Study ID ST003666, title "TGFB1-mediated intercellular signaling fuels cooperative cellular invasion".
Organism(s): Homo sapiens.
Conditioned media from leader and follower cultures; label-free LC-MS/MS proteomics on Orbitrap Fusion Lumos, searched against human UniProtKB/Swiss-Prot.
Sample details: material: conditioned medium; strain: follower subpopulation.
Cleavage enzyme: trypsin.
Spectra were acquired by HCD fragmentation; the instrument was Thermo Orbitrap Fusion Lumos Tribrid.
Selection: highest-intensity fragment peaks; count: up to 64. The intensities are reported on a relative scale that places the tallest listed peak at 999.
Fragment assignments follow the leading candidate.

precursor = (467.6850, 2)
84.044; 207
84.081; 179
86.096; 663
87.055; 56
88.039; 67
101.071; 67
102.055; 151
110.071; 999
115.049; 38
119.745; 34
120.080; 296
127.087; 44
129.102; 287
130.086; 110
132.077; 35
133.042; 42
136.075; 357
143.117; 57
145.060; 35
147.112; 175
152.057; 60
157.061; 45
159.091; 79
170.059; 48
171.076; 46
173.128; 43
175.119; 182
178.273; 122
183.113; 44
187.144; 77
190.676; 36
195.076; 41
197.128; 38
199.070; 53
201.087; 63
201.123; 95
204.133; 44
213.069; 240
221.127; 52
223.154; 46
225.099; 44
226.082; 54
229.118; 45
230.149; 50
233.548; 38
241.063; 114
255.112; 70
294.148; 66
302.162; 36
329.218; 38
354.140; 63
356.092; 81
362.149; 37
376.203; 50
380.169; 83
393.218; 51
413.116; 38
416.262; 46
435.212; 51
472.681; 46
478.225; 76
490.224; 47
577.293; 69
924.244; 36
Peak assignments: 147.112 -> y1, 294.148 -> y2, 393.218 -> y3, 241.063 -> b2, 356.092 -> b3, 413.116 -> b4, 129.102 -> y1-H2O, 130.086 -> y1-NH3, 230.149 -> y2-CH4SO, 329.218 -> y3-CH4SO, 213.069 -> a2, 84.044 -> immonium E-H2O, 84.081 -> immonium K-NH3, 88.039 -> immonium D, 102.055 -> immonium E
Possible peptides:
* C[Pyro-carbamidomethyl]PDGEVM[Oxidation]K: toss-up
Measured neutral mass: 933.355 Da